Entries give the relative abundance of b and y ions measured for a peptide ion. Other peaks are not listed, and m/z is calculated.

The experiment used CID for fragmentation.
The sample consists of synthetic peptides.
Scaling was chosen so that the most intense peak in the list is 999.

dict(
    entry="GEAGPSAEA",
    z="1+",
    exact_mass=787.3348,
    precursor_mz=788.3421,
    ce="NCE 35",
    peakList=[
    (731.32,11,"y8+"),
    (699.29,999,"b8+"),
    (602.28,864,"y7+"),
    (570.25,774,"b7+"),
    (531.24,479,"y6+"),
    (499.21,134,"b6+"),
    (474.22,423,"y5+"),
    (412.18,4,"b5+"),
    (290.13,14,"y3+")
]
)

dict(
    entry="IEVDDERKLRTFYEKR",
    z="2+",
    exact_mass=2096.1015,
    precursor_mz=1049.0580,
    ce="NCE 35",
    peakList=[
    (1923.00,52,"b15+"),
    (1794.90,47,"b14+"),
    (1755.91,1,"y13+"),
    (1665.86,6,"b13+"),
    (1502.80,2,"b12+"),
    (1396.82,1,"y10+"),
    (1355.73,3,"b11+"),
    (1254.68,28,"b10+"),
    (1240.72,36,"y9+"),
    (1112.62,17,"y8+"),
    (1098.58,7,"b9+"),
    (999.54,29,"y7+"),
    (985.49,26,"b8+"),
    (962.00,581,"b15++"),
    (927.99,233,"y14++"),
    (897.95,91,"b14++"),
    (878.46,11,"y13++"),
    (857.40,26,"b7+"),
    (843.44,42,"y6+"),
    (833.43,3,"b13++"),
    (820.95,999,"y12++"),
    (763.43,768,"y11++"),
    (751.90,2,"b12++"),
    (742.39,40,"y5+"),
    (701.30,7,"b6+"),
    (698.91,161,"y10++"),
    (678.37,7,"b11++"),
    (627.84,1,"b10++"),
    (620.86,26,"y9++"),
    (595.32,8,"y4+"),
    (556.81,5,"y8++"),
    (303.21,27,"y2+")
]
)

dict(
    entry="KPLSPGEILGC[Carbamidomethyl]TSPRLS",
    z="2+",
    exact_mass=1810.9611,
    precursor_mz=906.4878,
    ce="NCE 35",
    peakList=[
    (1683.87,98,"y16+"),
    (1593.84,3,"b15+"),
    (1586.82,179,"y15+"),
    (1473.74,688,"y14+"),
    (1437.74,14,"b14+"),
    (1386.70,999,"y13+"),
    (1340.69,90,"b13+"),
    (1289.65,102,"y12+"),
    (1253.66,57,"b12+"),
    (1232.63,65,"y11+"),
    (1152.61,43,"b11+"),
    (1103.59,239,"y10+"),
    (992.58,47,"b10+"),
    (990.50,290,"y9+"),
    (935.56,103,"b9+"),
    (877.42,406,"y8+"),
    (853.97,296,"b16++"),
    (842.44,359,"y16++"),
    (822.47,81,"b8+"),
    (820.40,76,"y7+"),
    (797.42,147,"b15++"),
    (793.91,58,"y15++"),
    (737.37,116,"y14++"),
    (719.37,21,"b14++"),
    (709.39,82,"b7+"),
    (693.86,214,"y13++"),
    (660.37,74,"y6+"),
    (645.33,7,"y12++"),
    (627.33,6,"b12++"),
    (616.82,7,"y11++"),
    (580.35,9,"b6+"),
    (559.32,94,"y5+"),
    (552.30,6,"y10++"),
    (523.32,12,"b5+"),
    (472.29,98,"y4+"),
    (468.28,3,"b9++"),
    (439.21,5,"y8++"),
    (426.27,189,"b4+"),
    (375.24,8,"y3+"),
    (339.24,50,"b3+")
]
)

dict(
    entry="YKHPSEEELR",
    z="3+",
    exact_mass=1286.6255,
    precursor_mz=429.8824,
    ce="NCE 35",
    peakList=[
    (996.47,7,"y8+"),
    (871.39,11,"b7+"),
    (859.42,115,"y7+"),
    (762.36,455,"y6+"),
    (742.35,23,"b6+"),
    (675.33,739,"y5+"),
    (613.31,36,"b5+"),
    (562.79,391,"y9++"),
    (557.26,83,"b9++"),
    (546.29,539,"y4+"),
    (526.28,29,"b4+"),
    (500.72,491,"b8++"),
    (498.74,623,"y8++"),
    (436.20,19,"b7++"),
    (430.21,11,"y7++"),
    (417.25,573,"y3+"),
    (381.69,33,"y6++"),
    (371.68,134,"b6++"),
    (338.17,11,"y5++"),
    (307.16,315,"b5++"),
    (292.17,373,"b2+"),
    (288.20,999,"y2+"),
    (263.64,19,"b4++"),
    (215.12,32,"b3++"),
    (209.13,14,"y3++"),
    (175.12,133,"y1+")
]
)

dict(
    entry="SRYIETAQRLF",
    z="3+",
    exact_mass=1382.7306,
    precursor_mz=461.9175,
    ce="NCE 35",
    peakList=[
    (864.46,6,"y7+"),
    (821.42,28,"b7+"),
    (750.38,76,"b6+"),
    (735.41,119,"y6+"),
    (649.33,191,"b5+"),
    (634.37,142,"y5+"),
    (609.83,584,"b10++"),
    (570.81,20,"y9++"),
    (563.33,999,"y4+"),
    (553.29,185,"b9++"),
    (520.29,123,"b4+"),
    (489.27,7,"y8++"),
    (475.24,135,"b8++"),
    (435.27,240,"y3+"),
    (432.73,51,"y7++"),
    (411.21,672,"b7++"),
    (407.20,96,"b3+"),
    (375.69,116,"b6++"),
    (368.21,243,"y6++"),
    (325.17,178,"b5++"),
    (317.69,162,"y5++"),
    (282.17,85,"y4++"),
    (279.17,54,"y2+"),
    (260.65,10,"b4++"),
    (244.14,25,"b2+"),
    (218.14,5,"y3++"),
    (204.11,1,"b3++"),
    (166.09,244,"y1+")
]
)

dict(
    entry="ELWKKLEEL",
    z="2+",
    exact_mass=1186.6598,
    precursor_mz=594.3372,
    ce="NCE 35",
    peakList=[
    (1058.62,6,"y8+"),
    (1056.57,73,"b8+"),
    (945.54,228,"y7+"),
    (927.53,264,"b7+"),
    (798.49,127,"b6+"),
    (759.46,242,"y6+"),
    (685.40,78,"b5+"),
    (631.37,282,"y5+"),
    (557.31,19,"b4+"),
    (529.82,597,"y8++"),
    (528.79,999,"b8++"),
    (503.27,34,"y4+"),
    (473.27,647,"y7++"),
    (464.27,199,"b7++"),
    (429.21,76,"b3+"),
    (399.75,35,"b6++"),
    (390.19,89,"y3+"),
    (380.23,26,"y6++"),
    (343.21,4,"b5++"),
    (316.19,51,"y5++"),
    (279.16,85,"b4++"),
    (261.14,76,"y2+"),
    (243.13,295,"b2+")
]
)